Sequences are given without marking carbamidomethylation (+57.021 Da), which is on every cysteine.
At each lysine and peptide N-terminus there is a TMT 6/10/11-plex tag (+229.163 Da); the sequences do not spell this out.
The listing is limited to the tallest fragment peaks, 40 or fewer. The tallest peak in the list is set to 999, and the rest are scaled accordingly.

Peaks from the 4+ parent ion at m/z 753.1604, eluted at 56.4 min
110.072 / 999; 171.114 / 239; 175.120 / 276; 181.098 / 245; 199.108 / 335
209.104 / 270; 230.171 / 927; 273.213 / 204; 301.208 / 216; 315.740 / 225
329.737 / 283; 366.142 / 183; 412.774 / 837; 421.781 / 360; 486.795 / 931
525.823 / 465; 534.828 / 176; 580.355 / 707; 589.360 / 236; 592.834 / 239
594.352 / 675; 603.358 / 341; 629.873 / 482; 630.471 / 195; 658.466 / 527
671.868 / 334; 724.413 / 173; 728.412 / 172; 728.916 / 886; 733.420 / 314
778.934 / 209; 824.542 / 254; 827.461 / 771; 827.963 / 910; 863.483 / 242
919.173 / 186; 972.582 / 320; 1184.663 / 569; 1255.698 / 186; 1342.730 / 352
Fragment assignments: 175.120: y1, 972.582: y7, 486.795: y7 2+, 1184.663: y9, 592.834: y9 2+, 1255.698: y10, 1342.730: y11, 671.868: y11 2+, 728.412: y12 2+, 778.934: y13 2+, 827.461: y14 2+, 301.208: b1, 658.466: b2, 329.737: b2 2+, 824.542: b4-H3PO4, 412.774: b4-H3PO4 2+, 525.823: b6-H3PO4 2+, 594.352: b7-H3PO4 2+, 629.873: b8-H3PO4 2+, 728.916: b10-H3PO4 2+, 273.213: a1, 630.471: a2, 171.114: int PT-CO, 181.098: int PT-H2O, 199.108: int PT, 209.104: int HA, 110.072: imm(H), 230.171: whole tag, 827.963: y14 2+ isotope
Peptide matches:
1) AKPS(ph)PEHAPTISAPDASGPQKR - 0.99
Chemical formula: C120[13C]12H217N33[15N]3O41P; Calculated mass: 3008.6053 Da; Mass error: +2.4 ppm; Intensity explained: 81%; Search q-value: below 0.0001; Protein's organism: Mus musculus

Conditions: Organism(s): Mus musculus. The sample: method: TMT labelled, phosphopeptide enrichment, LC-MS/MS. Proteins were cut into peptides with trypsin. The technique used to fragment the peptides was HCD.